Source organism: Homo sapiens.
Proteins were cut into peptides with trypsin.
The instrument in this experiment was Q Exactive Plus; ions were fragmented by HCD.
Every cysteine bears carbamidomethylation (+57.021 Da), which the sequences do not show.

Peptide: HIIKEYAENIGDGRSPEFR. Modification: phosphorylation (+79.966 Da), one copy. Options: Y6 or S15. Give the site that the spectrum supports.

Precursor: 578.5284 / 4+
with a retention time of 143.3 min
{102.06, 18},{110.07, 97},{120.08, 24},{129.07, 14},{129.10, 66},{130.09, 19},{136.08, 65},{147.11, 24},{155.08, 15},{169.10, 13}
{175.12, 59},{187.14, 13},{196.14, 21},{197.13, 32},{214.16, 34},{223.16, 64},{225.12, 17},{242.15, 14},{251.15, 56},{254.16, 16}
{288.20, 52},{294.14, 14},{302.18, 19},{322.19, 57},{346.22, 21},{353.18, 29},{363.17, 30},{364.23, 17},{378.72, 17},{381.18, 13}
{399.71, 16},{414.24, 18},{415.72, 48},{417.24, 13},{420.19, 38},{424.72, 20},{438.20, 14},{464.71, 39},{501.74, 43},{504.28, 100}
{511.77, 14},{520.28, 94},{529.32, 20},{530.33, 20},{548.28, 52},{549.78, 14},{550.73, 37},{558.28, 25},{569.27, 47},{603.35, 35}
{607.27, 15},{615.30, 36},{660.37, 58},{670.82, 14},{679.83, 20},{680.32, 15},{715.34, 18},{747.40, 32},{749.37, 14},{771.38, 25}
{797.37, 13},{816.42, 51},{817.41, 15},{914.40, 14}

What is seen for y7++ at 464.71, y9++ at 550.73 and y10++ at 607.27 fits S15 and does not fit Y6. The location is S15: HIIKEYAENIGDGRS(ph)PEFR.

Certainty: very high
Fragment assignments:
ion	m/z
H immonium	110.07
Y immonium	136.08
a2	223.16
y1	175.12
y2	322.19
b2	251.15
y4	548.28
y7-H3PO4++	415.72
y9-H3PO4++	501.74
y7++	464.71
y9++	550.73
y11-H3PO4++	615.30
y10-H3PO4++	558.28
F immonium	120.08
b3-H2O	346.22
y12-H3PO4++	679.83
b5-H2O++	302.18
y13-H3PO4++	715.34
E immonium	102.06
b3	364.23
y10++	607.27
b9++	549.78